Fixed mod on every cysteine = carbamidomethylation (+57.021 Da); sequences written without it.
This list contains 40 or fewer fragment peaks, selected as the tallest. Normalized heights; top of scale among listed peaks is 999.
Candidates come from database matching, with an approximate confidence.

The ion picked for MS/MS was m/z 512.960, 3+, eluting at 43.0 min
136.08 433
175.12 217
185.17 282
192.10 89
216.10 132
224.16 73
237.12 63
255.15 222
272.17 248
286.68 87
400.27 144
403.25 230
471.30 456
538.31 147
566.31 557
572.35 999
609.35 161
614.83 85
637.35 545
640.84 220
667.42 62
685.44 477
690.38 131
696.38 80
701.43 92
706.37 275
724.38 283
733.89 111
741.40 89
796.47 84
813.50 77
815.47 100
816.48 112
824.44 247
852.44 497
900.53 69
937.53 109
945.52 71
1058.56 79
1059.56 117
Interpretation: RVFYASQLTAKPR
ID confidence: near certain
Theoretical neutral mass: 1535.8572 Da
Bonds covered: 10 of 12
Taxon: Cajanus cajan
Observed mass: 1535.858 Da
Order taken from the database: R1-F3
Peak annotations: immonium Y = 136.08; y1 = 175.12; internal SQ = 216.10; y2-NH3 = 255.15; y2 = 272.17; y5²⁺ = 286.68; y3 = 400.27; b3 = 403.25; y4 = 471.30; a4 = 538.31; b4 = 566.31; y5 = 572.35; a5 = 609.35; b5 = 637.35; y6-H2O = 667.42; y6 = 685.44; a6 = 696.38; b6-H2O = 706.37; b6 = 724.38; y7-NH3 = 796.47; y7 = 813.50; a7 = 824.44; b7 = 852.44; y8 = 900.53

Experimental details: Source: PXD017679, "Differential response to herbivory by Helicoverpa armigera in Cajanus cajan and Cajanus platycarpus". Sampled organism(s): Cajanus cajan. Leaf protein extraction, FASP digestion with trypsin, C18 stage-tip cleanup, LC-MS/MS on Q Exactive HF. Experimental condition: material: leaf. enzyme=trypsin. Instrument | Q Exactive HF.